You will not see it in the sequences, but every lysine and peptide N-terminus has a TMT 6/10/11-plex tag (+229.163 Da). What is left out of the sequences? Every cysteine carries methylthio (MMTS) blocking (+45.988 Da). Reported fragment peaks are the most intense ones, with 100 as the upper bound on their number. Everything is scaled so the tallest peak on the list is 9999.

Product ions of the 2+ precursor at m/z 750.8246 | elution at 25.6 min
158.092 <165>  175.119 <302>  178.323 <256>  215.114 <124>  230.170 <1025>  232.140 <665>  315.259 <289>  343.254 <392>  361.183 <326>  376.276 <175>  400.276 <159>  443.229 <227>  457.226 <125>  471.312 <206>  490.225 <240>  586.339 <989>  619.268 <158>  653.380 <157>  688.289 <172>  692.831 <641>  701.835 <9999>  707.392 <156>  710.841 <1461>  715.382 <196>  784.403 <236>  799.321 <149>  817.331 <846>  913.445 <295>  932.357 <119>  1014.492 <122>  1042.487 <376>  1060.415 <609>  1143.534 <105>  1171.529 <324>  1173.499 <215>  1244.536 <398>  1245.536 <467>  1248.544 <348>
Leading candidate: LGADES[+79.9663]EEEGR (99%)
Monoisotopic mass: 1499.6344 Da
Error: +0.2 ppm
Share of listed intensity explained: 78%
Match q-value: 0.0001
Organism: Mus musculus
Residues the ladder does not order: none
Annotation: 175.119 = y1 +R | 232.140 = y2 +G | 361.183 = y3 +E | 490.225 = y4 +E | 619.268 = y5 +E | 343.254 = b1 +L | 400.276 = b2 +G | 471.312 = b3 +A | 586.339 = b4 +D | 715.382 = b5 +E | 158.092 = y1-NH3 | 215.114 = y2-NH3 | 688.289 = y6-H3PO4 | 817.331 = y7-H3PO4 | 932.357 = y8-H3PO4 | 1060.415 = y10-H3PO4 | 784.403 = b6-H3PO4 | 913.445 = b7-H3PO4 | 1042.487 = b8-H3PO4 | 1171.529 = b9-H3PO4 | 315.259 = a1 | 701.835 = prec-H3PO4++ | 230.170 = tag ion

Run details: The biological source of the sample is Mus musculus. Conditions of this sample: strain: C57BL/6J; material: quadriceps muscle; extract: TiO2 phosphopeptide enrichment (acetyl-lysine flow-through); sex: male; mixed groups: young, aged, aged + Corylin, pooled reference. Proteins were subjected to digestion with trypsin. Note that the instrument was Orbitrap Fusion Lumos.